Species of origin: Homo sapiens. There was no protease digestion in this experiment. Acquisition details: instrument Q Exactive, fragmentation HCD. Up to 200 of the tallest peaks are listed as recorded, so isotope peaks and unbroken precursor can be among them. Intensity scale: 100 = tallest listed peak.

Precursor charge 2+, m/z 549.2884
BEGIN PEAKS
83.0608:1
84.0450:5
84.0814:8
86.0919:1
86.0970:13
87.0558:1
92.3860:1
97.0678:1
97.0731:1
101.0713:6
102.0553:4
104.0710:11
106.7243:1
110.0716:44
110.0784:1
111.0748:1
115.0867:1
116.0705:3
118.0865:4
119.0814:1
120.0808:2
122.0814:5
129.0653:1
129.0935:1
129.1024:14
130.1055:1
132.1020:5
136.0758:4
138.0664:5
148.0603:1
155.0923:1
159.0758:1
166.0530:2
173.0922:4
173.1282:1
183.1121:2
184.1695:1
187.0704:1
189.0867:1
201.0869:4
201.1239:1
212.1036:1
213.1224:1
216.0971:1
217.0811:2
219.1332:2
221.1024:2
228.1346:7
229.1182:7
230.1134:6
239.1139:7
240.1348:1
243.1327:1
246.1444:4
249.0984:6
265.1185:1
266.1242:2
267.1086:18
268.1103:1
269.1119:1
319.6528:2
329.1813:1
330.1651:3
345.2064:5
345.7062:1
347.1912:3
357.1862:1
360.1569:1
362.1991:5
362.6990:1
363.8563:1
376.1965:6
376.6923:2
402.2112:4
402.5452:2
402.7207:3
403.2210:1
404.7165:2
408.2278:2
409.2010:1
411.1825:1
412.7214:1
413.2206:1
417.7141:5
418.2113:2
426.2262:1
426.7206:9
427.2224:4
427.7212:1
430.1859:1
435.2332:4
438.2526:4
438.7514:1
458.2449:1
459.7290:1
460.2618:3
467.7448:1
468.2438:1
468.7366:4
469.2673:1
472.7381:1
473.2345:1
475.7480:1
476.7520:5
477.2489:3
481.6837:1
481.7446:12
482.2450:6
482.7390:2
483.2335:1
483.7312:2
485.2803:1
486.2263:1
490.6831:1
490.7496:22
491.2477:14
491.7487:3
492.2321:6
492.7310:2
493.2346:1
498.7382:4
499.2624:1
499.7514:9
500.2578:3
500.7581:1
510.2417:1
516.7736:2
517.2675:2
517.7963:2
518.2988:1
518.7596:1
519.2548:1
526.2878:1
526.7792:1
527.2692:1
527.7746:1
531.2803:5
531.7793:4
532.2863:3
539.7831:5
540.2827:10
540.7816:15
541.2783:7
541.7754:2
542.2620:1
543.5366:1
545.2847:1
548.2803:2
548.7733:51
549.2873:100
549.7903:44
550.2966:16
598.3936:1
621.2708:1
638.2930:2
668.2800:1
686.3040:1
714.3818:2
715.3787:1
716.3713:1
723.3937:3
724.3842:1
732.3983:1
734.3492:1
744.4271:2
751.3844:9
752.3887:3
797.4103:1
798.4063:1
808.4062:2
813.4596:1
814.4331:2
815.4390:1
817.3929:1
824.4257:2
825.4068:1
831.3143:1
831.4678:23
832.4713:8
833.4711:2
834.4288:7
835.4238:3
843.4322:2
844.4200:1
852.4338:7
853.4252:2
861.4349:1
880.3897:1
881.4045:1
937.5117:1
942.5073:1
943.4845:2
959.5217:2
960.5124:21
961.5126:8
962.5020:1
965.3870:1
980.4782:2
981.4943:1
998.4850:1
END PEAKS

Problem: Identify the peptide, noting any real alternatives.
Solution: HESRQITQV
Confidence in the match: confident

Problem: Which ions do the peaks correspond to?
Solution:
m/z 118.09: y1
m/z 246.14: y2
m/z 347.19: y3
m/z 744.43: y6
m/z 831.47: y7
m/z 960.51: y8
m/z 267.11: b2
m/z 510.24: b4
m/z 638.29: b5
m/z 319.65: b5++
m/z 751.38: b6
m/z 376.20: b6++
m/z 852.43: b7
m/z 426.72: b7++
m/z 980.48: b8
m/z 490.75: b8++
m/z 228.13: y2-H2O
m/z 229.12: y2-NH3
m/z 329.18: y3-H2O
m/z 330.17: y3-NH3
m/z 813.46: y7-H2O
m/z 814.43: y7-NH3
m/z 942.51: y8-H2O
m/z 943.48: y8-NH3
m/z 249.10: b2-H2O
m/z 492.23: b4-H2O
m/z 621.27: b5-NH3
m/z 734.35: b6-NH3
m/z 834.43: b7-H2O
m/z 417.71: b7-H2O++
m/z 481.74: b8-H2O++
m/z 239.11: a2
m/z 482.25: a4
m/z 723.39: a6
m/z 540.28: precursor-H2O++
m/z 540.78: precursor-NH3++
m/z 549.29: precursor++
m/z 189.09: int. ES-CO
m/z 212.10: int. TQ-H2O
m/z 217.08: int. ES
m/z 230.11: int. TQ
m/z 485.28: int. SRQI
m/z 84.05: Imm-E-H2O
m/z 86.10: Imm-L/I
m/z 101.07: Imm-Q
m/z 102.06: Imm-E
m/z 110.07: Imm-H
m/z 111.07: Imm-H iso1
m/z 268.11: b2 iso1
m/z 269.11: b2 iso2
m/z 427.22: b7++ iso1
m/z 427.72: b7++ iso2
m/z 491.25: b8++ iso1
m/z 491.75: b8++ iso2
m/z 493.23: b4-H2O iso1
m/z 541.28: precursor-NH3++ iso1
m/z 541.78: precursor-NH3++ iso2
m/z 549.79: precursor++ iso1
m/z 550.30: precursor++ iso2
m/z 752.39: b6 iso1
m/z 815.44: y7-NH3 iso1
m/z 832.47: y7 iso1
m/z 833.47: y7 iso2
m/z 961.51: y8 iso1

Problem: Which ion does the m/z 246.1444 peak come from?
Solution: The peak at m/z 246.1444 comes from y2, that is, the last 2 residues (QV), charge 1+.

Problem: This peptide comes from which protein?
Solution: Serine/threonine-protein phosphatase 6 catalytic subunit (PPP6C, O00743), residues 114 to 122 (other genes whose proteins hold it: 3).

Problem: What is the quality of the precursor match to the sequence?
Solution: The calculated m/z is 549.2885, so the error is -0.2 ppm.